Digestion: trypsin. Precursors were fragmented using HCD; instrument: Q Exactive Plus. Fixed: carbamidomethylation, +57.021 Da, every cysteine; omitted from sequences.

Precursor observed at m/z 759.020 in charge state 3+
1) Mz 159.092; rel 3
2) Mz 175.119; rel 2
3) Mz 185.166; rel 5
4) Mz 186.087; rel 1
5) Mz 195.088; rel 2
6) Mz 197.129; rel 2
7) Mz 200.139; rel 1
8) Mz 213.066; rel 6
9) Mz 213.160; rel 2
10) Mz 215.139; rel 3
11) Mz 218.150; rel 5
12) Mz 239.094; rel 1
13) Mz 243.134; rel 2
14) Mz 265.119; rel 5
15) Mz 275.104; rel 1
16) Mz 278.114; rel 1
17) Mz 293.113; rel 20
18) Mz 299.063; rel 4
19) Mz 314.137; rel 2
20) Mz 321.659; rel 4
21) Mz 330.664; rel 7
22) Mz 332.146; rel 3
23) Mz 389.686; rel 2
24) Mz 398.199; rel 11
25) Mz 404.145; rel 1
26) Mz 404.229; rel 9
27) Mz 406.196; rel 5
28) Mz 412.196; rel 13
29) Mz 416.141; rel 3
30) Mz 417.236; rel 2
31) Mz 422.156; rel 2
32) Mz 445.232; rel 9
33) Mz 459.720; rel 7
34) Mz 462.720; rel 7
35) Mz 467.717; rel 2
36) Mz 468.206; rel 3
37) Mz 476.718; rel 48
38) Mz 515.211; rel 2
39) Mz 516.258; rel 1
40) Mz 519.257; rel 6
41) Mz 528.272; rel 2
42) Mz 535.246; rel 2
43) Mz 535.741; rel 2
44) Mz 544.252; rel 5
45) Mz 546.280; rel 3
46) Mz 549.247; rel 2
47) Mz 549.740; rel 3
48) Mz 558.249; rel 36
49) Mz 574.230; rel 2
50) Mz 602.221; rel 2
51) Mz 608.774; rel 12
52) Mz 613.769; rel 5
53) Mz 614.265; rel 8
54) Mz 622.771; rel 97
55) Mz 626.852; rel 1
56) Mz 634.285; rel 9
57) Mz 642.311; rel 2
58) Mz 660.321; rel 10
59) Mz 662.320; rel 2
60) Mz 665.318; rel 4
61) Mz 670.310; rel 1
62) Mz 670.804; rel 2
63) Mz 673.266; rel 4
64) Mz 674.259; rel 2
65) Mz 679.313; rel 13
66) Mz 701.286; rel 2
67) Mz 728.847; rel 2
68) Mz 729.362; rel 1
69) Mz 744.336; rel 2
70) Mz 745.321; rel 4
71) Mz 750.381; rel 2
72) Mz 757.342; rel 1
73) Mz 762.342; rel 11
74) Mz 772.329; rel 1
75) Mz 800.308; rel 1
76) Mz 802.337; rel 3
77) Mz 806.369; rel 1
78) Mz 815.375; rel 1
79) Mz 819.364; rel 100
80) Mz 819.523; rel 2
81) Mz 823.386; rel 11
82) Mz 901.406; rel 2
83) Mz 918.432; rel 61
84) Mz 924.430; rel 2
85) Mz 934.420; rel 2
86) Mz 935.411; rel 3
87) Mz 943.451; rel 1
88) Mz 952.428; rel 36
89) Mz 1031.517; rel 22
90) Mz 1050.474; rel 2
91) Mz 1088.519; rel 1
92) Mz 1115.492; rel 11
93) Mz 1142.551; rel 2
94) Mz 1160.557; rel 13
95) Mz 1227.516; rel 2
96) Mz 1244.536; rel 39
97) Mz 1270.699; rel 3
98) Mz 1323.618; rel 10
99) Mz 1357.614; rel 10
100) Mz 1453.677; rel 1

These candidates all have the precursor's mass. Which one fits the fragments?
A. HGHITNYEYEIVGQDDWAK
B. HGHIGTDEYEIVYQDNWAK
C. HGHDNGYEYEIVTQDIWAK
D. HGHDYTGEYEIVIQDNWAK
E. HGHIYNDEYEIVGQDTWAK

Selected: A, HGHITNYEYEIVGQDDWAK. How many b and y ions match? 30 for A, 7 for B, 4 for C, 4 for D and 5 for E.

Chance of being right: 0.99
Peak assignments:
  819.364 y7
  622.771 b10++
  918.432 y8
  476.718 b8++
  1244.536 b10
  558.249 b9++
  952.428 b8
  1031.517 y9
  293.113 internal YE
  1160.557 y10
  412.196 b7++
  679.313 b11++
  823.386 b7
  1115.492 b9
  762.342 y6
  1323.618 y11
  660.321 b6
  1357.614 b11
  404.229 y3
  634.285 y5
  445.232 b4
  614.265 b10-H2O++ M+1
  459.720 y8++
  330.664 b6++
  519.257 y4
  218.150 y2
  185.166 internal IV-CO
  613.769 b10-H2O++
  265.119 internal YE-CO
  406.196 internal YEI
  745.321 y6-NH3
  321.659 b6-H2O++
  215.139 internal IT
  468.206 b8-NH3++
  549.740 b9-NH3++
  159.092 immonium W
  802.337 y7-NH3
  416.141 internal GQDD
  546.280 b5
  332.146 b3
  642.311 b6-H2O
  934.420 b8-H2O
  314.137 b3-H2O
  422.156 internal EYE
  662.320 y11++
  213.160 internal IV
  197.129 internal IT-H2O
  670.804 b11-NH3++
  528.272 b5-H2O
  901.406 y8-NH3
  1142.551 y10-H2O
  728.847 b12++
  195.088 b2
  243.134 internal EI
  1227.516 b10-NH3
  549.247 b9-H2O++
  417.236 a4
  467.717 b8-H2O++
  924.430 a8
  744.336 y6-H2O
  200.139 y2-H2O
  670.310 b11-H2O++
  186.087 internal GQ
  278.114 internal NY
  275.104 internal YE-H2O
  516.258 y9++
  404.145 internal EYE-H2O